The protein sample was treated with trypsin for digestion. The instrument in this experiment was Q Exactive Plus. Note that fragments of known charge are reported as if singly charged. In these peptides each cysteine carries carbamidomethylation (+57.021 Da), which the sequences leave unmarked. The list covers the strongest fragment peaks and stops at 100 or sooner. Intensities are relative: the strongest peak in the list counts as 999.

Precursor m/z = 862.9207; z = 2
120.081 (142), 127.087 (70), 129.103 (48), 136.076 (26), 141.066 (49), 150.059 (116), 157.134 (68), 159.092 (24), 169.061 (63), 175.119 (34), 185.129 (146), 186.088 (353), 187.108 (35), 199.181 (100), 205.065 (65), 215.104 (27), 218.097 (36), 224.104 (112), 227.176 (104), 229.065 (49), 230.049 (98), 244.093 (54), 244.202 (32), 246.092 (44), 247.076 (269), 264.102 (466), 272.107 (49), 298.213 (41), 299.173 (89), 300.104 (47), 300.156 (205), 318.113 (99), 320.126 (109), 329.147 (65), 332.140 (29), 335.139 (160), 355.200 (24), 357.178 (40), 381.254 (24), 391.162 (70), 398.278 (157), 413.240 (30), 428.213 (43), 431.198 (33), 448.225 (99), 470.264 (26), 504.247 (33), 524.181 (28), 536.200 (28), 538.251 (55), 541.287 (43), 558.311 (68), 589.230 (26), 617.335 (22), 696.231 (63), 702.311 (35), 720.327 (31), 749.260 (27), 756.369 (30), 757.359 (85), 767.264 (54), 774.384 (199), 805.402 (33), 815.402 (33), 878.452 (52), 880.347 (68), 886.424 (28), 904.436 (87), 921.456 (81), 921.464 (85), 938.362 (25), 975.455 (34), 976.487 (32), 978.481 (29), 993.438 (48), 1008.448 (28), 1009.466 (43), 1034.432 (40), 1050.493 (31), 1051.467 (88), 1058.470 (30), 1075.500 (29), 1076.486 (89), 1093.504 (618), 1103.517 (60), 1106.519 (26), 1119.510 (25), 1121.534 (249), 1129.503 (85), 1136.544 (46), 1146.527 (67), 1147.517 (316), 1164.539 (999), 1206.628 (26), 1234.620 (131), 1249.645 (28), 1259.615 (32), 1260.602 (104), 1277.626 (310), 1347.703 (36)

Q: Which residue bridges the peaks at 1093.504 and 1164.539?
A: The gap comes to 71.035. The residue that fits is alanine (A), residue mass 71.037.

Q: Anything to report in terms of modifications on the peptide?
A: Yes (carbamylation on K3).

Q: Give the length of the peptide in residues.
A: Number of residues: 15.

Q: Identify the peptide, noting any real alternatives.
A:
#1 LLK(+43.01)CSEFGDAIIANM - good, 90%

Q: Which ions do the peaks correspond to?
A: {"F immonium": 120.081, "y1+": 150.059, "internal AI-CO": 157.134, "internal AI": 185.129, "internal AN": 186.088, "a2+": 199.181, "b2+": 227.176, "internal GDA": 244.093, "y2-H2O+": 246.092, "y2-NH3+": 247.076, "y2+": 264.102, "internal AII": 298.213, "internal IAN": 299.173, "internal DAI": 300.156, "y3-NH3+": 318.113, "internal FGD": 320.126, "internal K(+43.01)C": 332.140, "y3+": 335.139, "internal GDAI": 357.178, "b3-NH3+": 381.254, "internal FGDA": 391.162, "b3+": 398.278, "internal DAII": 413.240, "y4-NH3+": 431.198, "y4+": 448.225, "internal CSEF": 524.181, "b9-H2O++": 538.251, "b4-NH3+": 541.287, "b4+": 558.311, "b6-H2O+": 756.369, "b6-NH3+": 757.359, "b6+": 774.384, "b7-NH3+": 904.436, "b7+": 921.456, "b8+": 978.481, "b9-H2O+": 1075.500, "b9-NH3+": 1076.486, "b9+": 1093.504, "a10+": 1136.544, "b10-H2O+": 1146.527, "b10-NH3+": 1147.517, "b10+": 1164.539, "b11-H2O+": 1259.615, "b11-NH3+": 1260.602, "b11+": 1277.626}

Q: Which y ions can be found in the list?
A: y1, y2, y3 and y4.

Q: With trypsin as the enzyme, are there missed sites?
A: None present.